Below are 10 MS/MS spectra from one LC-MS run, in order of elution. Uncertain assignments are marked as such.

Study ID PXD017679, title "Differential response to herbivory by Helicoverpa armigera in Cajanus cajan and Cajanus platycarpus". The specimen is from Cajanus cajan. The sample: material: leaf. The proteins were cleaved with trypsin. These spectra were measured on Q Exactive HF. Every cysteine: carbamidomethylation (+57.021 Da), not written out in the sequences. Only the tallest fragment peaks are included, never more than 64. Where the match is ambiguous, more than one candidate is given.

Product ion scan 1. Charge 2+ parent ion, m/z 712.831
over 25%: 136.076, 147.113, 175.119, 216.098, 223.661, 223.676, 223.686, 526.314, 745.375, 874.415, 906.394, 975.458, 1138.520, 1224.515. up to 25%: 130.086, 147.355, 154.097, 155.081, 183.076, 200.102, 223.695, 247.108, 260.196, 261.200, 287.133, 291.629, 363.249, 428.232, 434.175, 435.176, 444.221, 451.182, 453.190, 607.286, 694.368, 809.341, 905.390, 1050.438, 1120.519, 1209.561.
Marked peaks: imm. Y at 136.076 | y1 at 175.119 | b2 at 216.098 | b3 at 287.133 | internal YTEG at 451.182 | y7 at 745.375 | y8 at 874.415 | y9 at 975.458 | y10-H2O at 1120.519 | y10 at 1138.520 | y11 at 1209.561
Call: NTAYTEGFHAGTR [98%]
Monoisotopic mass: 1423.6480 Da | Backbone bonds with an ion: 6 of 12 | Neutral mass: 1423.647 Da

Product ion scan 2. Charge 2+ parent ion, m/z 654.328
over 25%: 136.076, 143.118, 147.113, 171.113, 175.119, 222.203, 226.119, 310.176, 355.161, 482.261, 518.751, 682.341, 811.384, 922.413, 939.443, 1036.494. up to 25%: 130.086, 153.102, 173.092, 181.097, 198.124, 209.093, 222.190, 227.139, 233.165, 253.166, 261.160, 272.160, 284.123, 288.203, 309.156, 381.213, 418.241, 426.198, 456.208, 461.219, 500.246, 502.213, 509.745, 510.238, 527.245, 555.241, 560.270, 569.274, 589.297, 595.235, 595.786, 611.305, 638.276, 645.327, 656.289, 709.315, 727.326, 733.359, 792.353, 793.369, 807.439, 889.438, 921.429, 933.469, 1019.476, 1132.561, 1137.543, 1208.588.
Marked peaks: nothing assigned
Call: unknown
Neutral mass: 1306.641 Da

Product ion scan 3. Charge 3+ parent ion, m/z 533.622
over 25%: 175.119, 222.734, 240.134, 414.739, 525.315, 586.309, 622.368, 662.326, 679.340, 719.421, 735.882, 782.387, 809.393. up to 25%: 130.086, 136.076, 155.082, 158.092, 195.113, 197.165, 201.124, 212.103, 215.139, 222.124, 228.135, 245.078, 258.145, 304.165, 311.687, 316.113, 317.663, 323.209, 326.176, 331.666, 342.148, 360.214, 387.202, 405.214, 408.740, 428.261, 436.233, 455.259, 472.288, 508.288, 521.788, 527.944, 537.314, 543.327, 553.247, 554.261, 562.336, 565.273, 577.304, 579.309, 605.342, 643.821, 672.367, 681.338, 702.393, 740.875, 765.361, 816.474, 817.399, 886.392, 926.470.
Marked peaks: nothing assigned
Call: no confident match
Neutral mass: 1597.844 Da

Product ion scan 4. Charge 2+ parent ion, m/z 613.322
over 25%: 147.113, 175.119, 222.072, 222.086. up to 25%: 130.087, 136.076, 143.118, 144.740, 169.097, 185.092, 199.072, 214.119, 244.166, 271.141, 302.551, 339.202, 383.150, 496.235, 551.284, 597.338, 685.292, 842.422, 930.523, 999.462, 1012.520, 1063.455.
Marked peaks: y1-NH3 at 130.087 | y1 at 147.113 | b2 at 214.119 | b3 at 271.141 | internal NMH at 383.150 | internal INMH at 496.235 | y5 at 597.338 | y7 at 842.422 | y9 at 1012.520
Call: VNGINMHIAEK [90%]
Monoisotopic mass: 1224.6285 Da | Backbone bonds with an ion: 5 of 10 | Neutral mass: 1224.629 Da

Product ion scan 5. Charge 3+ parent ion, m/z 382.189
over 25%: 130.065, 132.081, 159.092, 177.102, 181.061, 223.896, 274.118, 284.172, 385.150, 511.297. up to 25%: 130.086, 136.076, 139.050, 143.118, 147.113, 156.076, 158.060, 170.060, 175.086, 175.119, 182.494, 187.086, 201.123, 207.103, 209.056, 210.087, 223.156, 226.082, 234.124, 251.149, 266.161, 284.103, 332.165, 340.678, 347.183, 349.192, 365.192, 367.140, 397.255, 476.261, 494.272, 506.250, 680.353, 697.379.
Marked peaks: y1-NH3 at 130.086 | y1 at 147.113 | imm. W at 159.092 | internal LH-CO at 223.156 | b2-H2O at 226.082 | internal LH at 251.149 | y2-H2O at 266.161 | y2 at 284.172 | y5-NH3 2+ at 340.678 | y5 2+ at 349.192 | internal NLH at 365.192 | y3 at 397.255 | y4-NH3 at 494.272 | y4 at 511.297 | y5-NH3 at 680.353 | y5 at 697.379
Call: ENGFWNLHK [95%]
Monoisotopic mass: 1143.5461 Da | Backbone bonds with an ion: 5 of 8 | Neutral mass: 1143.545 Da

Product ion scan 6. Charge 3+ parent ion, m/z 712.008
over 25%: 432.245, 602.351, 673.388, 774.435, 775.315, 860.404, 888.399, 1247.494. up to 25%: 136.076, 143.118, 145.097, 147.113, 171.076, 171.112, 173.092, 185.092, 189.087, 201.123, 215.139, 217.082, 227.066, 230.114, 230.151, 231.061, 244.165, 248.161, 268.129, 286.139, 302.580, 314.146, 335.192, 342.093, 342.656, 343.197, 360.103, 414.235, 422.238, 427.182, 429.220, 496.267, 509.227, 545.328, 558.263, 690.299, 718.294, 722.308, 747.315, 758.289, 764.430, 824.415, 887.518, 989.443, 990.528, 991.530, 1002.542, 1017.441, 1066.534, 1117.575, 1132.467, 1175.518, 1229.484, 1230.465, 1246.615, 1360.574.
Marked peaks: nothing assigned
Call: no reliable match
Neutral mass: 2133.002 Da

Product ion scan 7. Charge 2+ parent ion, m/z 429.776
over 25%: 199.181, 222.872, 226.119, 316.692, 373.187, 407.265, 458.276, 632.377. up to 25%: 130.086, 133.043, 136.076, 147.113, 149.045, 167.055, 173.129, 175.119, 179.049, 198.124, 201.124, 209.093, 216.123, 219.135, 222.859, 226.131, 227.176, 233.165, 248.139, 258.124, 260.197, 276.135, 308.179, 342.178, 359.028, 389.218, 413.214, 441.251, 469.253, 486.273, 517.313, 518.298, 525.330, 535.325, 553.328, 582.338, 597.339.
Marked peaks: y1-NH3 at 130.086 | y1 at 147.113 | internal PQ-CO at 198.124 | a2 at 199.181 | internal PQ at 226.119 | b2 at 227.176 | internal QF-CO at 248.139 | y2 at 260.197 | internal QF at 276.135 | y5-NH3 2+ at 308.179 | y5 2+ at 316.692 | internal PQF at 373.187 | internal QFI at 389.218 | y3 at 407.265 | internal LPQF at 486.273 | y4-H2O at 517.313 | y4-NH3 at 518.298 | y4 at 535.325 | y5 at 632.377
Call: LLPQFIK [40%]; LLPQFLK [40%]
These differ only by I and L, which have the same mass.
Neutral mass: 857.537 Da

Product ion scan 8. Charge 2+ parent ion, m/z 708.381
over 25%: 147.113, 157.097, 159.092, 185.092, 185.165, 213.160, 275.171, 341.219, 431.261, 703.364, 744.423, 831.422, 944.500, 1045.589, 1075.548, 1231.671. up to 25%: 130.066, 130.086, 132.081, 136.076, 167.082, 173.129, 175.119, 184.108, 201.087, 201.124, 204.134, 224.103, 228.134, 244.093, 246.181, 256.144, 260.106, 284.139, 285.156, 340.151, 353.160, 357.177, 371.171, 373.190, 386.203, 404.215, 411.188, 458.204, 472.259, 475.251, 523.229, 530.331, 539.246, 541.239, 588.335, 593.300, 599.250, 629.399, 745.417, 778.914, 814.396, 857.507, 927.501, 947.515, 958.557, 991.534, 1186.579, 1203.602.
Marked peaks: y1-NH3 at 130.086 | y1 at 147.113 | a2 at 185.165 | y2 at 204.134 | b2 at 213.160 | y3 at 275.171 | b3 at 341.219 | internal LQD at 357.177 | internal QML at 373.190 | y4-H2O at 386.203 | y4 at 404.215 | b4 at 472.259 | y5 at 475.251 | y6 at 588.335 | y11-H2O 2+ at 593.300 | y7 at 703.364 | y8-NH3 at 814.396 | y8 at 831.422 | y9 at 944.500 | y10 at 1075.548 | y11-NH3 at 1186.579 | y11 at 1203.602
Call: IVQMLQDIAEAGK [99%]
Monoisotopic mass: 1414.7490 Da | Backbone bonds with an ion: 11 of 12 | Neutral mass: 1414.747 Da

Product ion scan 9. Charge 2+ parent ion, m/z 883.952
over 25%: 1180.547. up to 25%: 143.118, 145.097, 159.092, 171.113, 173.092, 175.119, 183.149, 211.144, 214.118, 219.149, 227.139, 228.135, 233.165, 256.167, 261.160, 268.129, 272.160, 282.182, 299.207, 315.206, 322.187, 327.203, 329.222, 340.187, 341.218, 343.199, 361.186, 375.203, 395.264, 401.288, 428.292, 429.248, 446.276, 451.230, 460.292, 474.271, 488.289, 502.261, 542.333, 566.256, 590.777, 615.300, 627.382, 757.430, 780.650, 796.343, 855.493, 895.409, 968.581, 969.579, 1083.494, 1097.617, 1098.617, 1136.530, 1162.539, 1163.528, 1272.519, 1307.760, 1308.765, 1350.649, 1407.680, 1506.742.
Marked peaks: y1 at 175.119 | y4 at 474.271 | b10 2+ at 590.777 | b7 at 796.343 | b10-H2O at 1162.539 | b10-NH3 at 1163.528 | b10 at 1180.547 | b12 at 1350.649
Call: MQPHQSSRIDLGELR [35%]
Neutral mass: 1765.889 Da

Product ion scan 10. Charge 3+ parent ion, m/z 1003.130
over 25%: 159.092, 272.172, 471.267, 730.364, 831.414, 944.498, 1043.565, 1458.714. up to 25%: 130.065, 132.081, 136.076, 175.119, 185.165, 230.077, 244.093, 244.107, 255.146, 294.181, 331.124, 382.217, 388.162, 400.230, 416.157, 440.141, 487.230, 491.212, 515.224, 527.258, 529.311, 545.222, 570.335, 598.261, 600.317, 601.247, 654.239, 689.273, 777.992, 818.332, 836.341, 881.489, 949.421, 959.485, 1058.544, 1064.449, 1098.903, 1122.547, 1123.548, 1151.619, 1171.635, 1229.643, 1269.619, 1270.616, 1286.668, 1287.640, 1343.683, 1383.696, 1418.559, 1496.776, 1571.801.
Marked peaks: nothing assigned
Call: no reliable match
Neutral mass: 3006.368 Da
A peptide near this m/z would explain some peaks: VDQSDGSFLDDEQINGGWVLTCVAQPR/3 at m/z 1002.80, with y1 at 175.119 | y2 at 272.172 | y3 at 400.230 | y4 at 471.267 | b5 at 545.222 | y5 at 570.335 | b7 at 689.273 | y6 at 730.364 | y7 at 831.414 | b8 at 836.341 | y8 at 944.498 | b9 at 949.421 | y9 at 1043.565 | b10 at 1064.449 | y10 at 1229.643 | y11 at 1286.668 | y12 at 1343.683